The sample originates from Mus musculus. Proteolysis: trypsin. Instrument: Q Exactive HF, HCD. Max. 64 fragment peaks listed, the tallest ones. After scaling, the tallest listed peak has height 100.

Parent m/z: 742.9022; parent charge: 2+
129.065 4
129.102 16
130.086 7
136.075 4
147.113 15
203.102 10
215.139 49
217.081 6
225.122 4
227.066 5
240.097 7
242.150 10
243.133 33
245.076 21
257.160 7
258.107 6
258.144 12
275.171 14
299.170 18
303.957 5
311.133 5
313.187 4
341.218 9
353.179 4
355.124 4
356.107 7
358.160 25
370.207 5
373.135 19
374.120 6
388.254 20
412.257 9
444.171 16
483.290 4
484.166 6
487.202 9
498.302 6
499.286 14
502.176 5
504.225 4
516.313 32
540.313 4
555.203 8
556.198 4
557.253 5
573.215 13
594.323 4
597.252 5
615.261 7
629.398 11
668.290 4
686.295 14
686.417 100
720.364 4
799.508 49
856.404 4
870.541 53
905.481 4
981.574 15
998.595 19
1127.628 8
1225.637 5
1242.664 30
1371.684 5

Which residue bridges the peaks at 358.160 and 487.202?
The step is 129.042; glutamate (E) has residue mass 129.043 and matches it.

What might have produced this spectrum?
#1 IEDEQAIGIQLQK [secure]

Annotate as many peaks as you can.
129.102: y1-H2O
130.086: y1-NH3
147.113: y1
215.139: a2
217.081: int(ED-CO)
225.122: b2-H2O
227.066: int(ED-H2O)
240.097: int(EQ-H2O)
242.150: int(IQ)
243.133: b2
245.076: int(ED)
257.160: y2-H2O
258.107: int(EQ)
258.144: y2-NH3
275.171: y2
299.170: int(GIQ)
313.187: int(QAI)
355.124: int(DEQ-H2O)
356.107: int(EDE-H2O)
358.160: b3
370.207: int(QLQ)
373.135: int(DEQ)
374.120: int(EDE)
388.254: y3
412.257: int(IGIQ)
444.171: int(DEQA)
483.290: int(IQLQ)
487.202: b4
498.302: y4-H2O
499.286: y4-NH3
502.176: int(EDEQ)
516.313: y4
597.252: b5-H2O
615.261: b5
629.398: y5
668.290: b6-H2O
686.295: b6
686.417: y6
799.508: y7
856.404: b8
870.541: y8
981.574: y9-NH3
998.595: y9
1225.637: y11-NH3
1242.664: y11

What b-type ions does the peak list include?
b2, b3, b4, b5, b6 and b8.

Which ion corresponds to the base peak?
Identity of m/z 686.417: y6 - the last 6 residues (GIQLQK), charge 1+.

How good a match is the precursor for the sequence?
theoretical_mz=742.9014; error=+1.1 ppm.

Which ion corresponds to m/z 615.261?
What appears at m/z 615.261 is b5, namely the first 5 residues (IEDEQ), charge 1+.